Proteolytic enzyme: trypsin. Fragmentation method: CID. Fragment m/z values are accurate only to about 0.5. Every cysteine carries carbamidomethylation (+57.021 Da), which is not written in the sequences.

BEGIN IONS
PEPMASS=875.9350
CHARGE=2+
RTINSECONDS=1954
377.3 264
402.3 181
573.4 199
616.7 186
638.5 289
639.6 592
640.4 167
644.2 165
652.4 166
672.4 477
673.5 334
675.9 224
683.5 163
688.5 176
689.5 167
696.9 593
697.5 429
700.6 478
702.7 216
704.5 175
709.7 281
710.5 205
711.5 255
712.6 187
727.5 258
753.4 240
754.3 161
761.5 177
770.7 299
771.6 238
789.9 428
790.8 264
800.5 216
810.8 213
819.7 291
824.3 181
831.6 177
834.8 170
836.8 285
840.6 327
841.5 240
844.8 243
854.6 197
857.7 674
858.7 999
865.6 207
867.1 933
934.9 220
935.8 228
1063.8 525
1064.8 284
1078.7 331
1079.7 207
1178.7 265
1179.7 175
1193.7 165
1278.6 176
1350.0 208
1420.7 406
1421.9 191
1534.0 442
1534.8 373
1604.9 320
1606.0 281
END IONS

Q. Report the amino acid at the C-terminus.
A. K = lysine.

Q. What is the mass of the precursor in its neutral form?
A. Using (m/z − 1.00728) × 2, the mass is 1749.855 Da.

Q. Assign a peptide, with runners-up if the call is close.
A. ATADDVDEAYRAAALAK
ID confidence: very strong, 99%
Not ruled out: none

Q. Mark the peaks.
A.
| m/z | ion |
|---|---|
| 402.3 | y4 |
| 573.4 | b6 |
| 639.6 | y12++ |
| 683.5 | y7-NH3 |
| 688.5 | b7 |
| 696.9 | y13++ |
| 700.6 | y7 |
| 840.6 | y16++ |
| 867.1 | parent-H2O++ |
| 934.9 | y9 |
| 1063.8 | y10 |
| 1064.8 | y10 iso1 |
| 1178.7 | y11 |
| 1179.7 | y11 iso1 |
| 1278.6 | b12 |
| 1350.0 | b13 |
| 1420.7 | b14 |
| 1421.9 | b14 iso1 |
| 1534.0 | b15 |
| 1534.8 | b15 iso1 |
| 1604.9 | b16 |
| 1606.0 | b16 iso1 |

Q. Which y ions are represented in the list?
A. y4, y7, y9, y10, y11, y12, y13 and y16.

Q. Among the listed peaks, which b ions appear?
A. b6, b7, b12, b13, b14, b15 and b16.

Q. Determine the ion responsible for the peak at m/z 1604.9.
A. The ion at m/z 1604.9 is b16, corresponding to the first 16 residues (ATADDVDEAYRAAALA), charge 1+.

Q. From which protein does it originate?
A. Benzaldehyde dehydrogenase YfmT (yfmT, O06478), residues 42 to 58.